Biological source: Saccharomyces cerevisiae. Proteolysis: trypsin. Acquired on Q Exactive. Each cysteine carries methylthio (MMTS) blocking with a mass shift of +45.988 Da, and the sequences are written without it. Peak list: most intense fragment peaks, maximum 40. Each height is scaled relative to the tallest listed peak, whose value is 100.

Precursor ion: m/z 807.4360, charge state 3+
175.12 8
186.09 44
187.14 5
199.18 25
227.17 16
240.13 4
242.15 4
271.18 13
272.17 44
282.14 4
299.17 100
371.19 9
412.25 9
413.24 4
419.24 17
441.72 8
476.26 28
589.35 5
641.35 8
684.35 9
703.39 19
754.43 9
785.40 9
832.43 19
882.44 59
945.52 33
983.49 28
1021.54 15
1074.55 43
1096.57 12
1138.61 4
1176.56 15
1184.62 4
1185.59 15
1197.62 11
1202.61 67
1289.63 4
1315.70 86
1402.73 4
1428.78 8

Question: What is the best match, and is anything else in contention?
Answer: ILEGLDILNNQTLTPTSFFQR
Reliability: 0.99

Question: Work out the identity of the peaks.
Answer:
  175.12 y1
  199.18 a2
  227.17 b2
  413.24 b4
  441.72 y7 2+
  641.35 b6
  684.35 y5
  754.43 b7
  785.40 y6
  882.44 y7
  983.49 y8
  1096.57 y9
  1197.62 y10